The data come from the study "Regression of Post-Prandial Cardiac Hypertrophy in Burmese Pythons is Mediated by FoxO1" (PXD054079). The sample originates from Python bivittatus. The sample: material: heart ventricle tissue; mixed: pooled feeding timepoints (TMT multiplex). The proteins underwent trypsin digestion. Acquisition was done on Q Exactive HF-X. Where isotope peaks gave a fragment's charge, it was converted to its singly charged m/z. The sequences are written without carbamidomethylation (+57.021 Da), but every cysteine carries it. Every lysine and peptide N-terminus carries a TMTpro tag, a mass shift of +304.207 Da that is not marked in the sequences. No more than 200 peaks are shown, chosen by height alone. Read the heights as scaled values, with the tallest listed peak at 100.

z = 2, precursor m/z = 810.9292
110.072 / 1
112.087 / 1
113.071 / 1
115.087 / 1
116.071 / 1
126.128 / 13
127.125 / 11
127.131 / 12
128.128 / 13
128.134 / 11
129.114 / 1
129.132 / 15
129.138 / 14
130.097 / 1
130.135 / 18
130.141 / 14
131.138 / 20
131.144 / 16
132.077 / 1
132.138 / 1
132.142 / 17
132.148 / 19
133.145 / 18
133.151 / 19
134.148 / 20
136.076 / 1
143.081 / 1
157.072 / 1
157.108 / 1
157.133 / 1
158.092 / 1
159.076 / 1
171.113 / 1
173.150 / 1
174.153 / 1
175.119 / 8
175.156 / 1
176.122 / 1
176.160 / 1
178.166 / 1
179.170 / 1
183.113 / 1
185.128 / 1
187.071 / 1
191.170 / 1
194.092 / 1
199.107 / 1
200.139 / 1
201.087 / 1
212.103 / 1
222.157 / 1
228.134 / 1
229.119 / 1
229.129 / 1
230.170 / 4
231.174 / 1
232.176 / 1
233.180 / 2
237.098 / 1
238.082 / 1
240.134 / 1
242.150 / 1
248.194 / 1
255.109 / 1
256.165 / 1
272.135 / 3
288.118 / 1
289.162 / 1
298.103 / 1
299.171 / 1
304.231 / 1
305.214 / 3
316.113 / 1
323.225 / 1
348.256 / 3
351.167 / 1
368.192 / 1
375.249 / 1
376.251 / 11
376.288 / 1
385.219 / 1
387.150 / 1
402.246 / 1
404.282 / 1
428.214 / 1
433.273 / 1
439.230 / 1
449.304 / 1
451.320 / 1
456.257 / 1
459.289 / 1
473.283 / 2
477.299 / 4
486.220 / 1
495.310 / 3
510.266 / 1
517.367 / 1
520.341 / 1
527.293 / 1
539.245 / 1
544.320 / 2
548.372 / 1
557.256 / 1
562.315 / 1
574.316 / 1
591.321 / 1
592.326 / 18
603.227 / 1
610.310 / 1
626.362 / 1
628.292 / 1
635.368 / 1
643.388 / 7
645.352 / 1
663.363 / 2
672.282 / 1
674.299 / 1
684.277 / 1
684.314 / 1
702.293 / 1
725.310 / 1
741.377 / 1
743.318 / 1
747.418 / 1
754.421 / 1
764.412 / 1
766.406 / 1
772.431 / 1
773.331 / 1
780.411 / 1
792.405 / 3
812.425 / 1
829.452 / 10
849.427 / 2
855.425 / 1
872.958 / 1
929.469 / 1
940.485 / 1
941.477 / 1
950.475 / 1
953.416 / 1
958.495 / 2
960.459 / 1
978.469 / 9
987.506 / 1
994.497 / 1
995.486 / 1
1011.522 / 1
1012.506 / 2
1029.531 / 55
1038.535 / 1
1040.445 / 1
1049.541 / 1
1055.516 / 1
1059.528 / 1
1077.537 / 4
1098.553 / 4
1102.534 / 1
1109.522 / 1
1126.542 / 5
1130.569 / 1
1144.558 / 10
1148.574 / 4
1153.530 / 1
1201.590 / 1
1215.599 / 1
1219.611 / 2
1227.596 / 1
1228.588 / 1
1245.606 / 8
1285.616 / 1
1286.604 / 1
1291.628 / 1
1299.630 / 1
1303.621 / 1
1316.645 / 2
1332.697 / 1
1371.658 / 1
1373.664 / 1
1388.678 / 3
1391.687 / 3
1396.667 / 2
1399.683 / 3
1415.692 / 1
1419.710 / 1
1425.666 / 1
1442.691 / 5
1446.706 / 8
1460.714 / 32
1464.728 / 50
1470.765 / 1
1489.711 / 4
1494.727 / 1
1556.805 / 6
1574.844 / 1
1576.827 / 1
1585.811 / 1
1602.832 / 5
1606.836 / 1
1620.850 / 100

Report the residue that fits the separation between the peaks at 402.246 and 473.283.
For a gap of 71.037, the match is alanine (A), with residue mass 71.037.

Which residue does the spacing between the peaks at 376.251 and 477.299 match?
Observed difference: 101.048. Matching residue: threonine (T). Residue mass: 101.048.

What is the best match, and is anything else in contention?
ATDAEGEVAALNR
How sure: firm
Alternative assignments: none close

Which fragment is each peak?
175.12: y1
289.16: y2
402.25: y3
473.28: y4
544.32: y5
643.39: y6
772.43: y7
829.45: y8
958.50: y9
1029.53: y10
1144.56: y11
1245.61: y12
376.25: b1
477.30: b2
592.33: b3
663.36: b4
792.41: b5
849.43: b6
978.47: b7
1077.54: b8
1148.57: b9
1219.61: b10
1332.70: b11
157.11: y1-H2O
158.09: y1-NH3
272.14: y2-NH3
385.22: y3-NH3
456.26: y4-NH3
527.29: y5-NH3
626.36: y6-NH3
754.42: y7-H2O
940.49: y9-H2O
1011.52: y10-H2O
1012.51: y10-NH3
1126.54: y11-H2O
1227.60: y12-H2O
1228.59: y12-NH3
459.29: b2-H2O
574.32: b3-H2O
645.35: b4-H2O
960.46: b7-H2O
1059.53: b8-H2O
1130.57: b9-H2O
1201.59: b10-H2O
348.26: a1
449.30: a2
635.37: a4
764.41: a5
950.48: a7
1049.54: a8
1620.85: p
115.09: int(AA-CO)
143.08: int(AA)
157.13: int(AL-CO)
159.08: int(DA-CO)
171.11: int(VA)
185.13: int(AL)
187.07: int(DA)
200.14: int(LN-CO)
201.09: int(AE)
228.13: int(LN)
229.12: int(EV)
242.15: int(VAA)
256.17: int(AAL)
288.12: int(TDA)
298.10: int(DAE-H2O)
299.17: int(ALN)
316.11: int(DAE)
387.15: int(AEGE)
112.09: R-NH3 immonium
129.11: R immonium
305.21: tag ion
126.13: reporter ion
127.13: reporter ion
127.13: reporter ion
128.13: reporter ion
128.13: reporter ion
129.13: reporter ion
129.14: reporter ion
130.14: reporter ion
130.14: reporter ion
131.14: reporter ion
131.14: reporter ion
132.14: reporter ion
132.14: reporter ion
132.15: reporter ion
133.15: reporter ion
133.15: reporter ion
134.15: reporter ion
176.12: y1 13C

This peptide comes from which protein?
Tropomyosin alpha-1 chain isoform X1 (LOC103049418, A0A9F2R1H3), residues 78 to 90.

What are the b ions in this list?
b1, b2, b3, b4, b5, b6, b7, b8, b9, b10 and b11.

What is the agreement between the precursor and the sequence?
Since the calculated m/z is 810.9293, the error works out to -0.1 ppm.